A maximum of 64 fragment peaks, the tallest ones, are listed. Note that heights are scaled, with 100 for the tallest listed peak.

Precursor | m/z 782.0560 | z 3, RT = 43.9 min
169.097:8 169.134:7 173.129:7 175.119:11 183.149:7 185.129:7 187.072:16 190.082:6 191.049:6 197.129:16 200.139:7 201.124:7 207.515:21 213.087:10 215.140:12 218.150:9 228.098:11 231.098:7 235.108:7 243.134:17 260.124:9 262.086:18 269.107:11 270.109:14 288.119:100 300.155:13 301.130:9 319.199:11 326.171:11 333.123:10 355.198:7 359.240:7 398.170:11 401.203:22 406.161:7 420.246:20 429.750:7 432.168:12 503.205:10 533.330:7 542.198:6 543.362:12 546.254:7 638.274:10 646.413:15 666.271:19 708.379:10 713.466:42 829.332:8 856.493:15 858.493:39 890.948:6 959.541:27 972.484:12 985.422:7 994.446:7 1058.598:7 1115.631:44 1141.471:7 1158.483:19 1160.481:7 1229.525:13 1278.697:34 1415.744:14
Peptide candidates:
1) TGELYAYMHYGVTPDLLTTAK [very high, 99%]
Modified residues: none; Elemental formula: C107H162N24O33S; Error: +0.2 ppm; Share of listed intensity explained: 66%; Cleavages seen: 13 of 20; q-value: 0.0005; Observed mass: 2343.146 Da; Stretches of unproven order: T1-E3, A6-M8, G11-V12, P14-D15, A20-K21
Fragment ions: 187.072 GE internal; 197.129 LT-18 internal; 200.139 y(2)-18; 201.124 y(2)-17; 213.087 PD internal; 215.140 LT internal; 218.150 y(2); 235.108 YA internal; 243.134 EL internal; 260.124 a(3); 269.107 MH internal; 270.109 b(3)-18; 288.119 b(3); 300.155 GEL internal; 301.130 HY internal; 319.199 y(3); 326.171 PDL internal; 355.198 GVTP internal; 398.170 YAY internal; 401.203 b(4); 420.246 y(4); 429.750 y(8)^2; 432.168 YMH internal; 503.205 AYMH internal; 533.330 y(5); 546.254 b(5)-18; 646.413 y(6); 708.379 y(13)^2; 858.493 y(8); 890.948 y(16)^2; 959.541 y(9); 972.484 y(17)^2; 1115.631 y(11); 1229.525 b(10); 1278.697 y(12); 1415.744 y(13)

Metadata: Proteins were digested with trypsin. Instrument and fragmentation method: Q Exactive HF, HCD.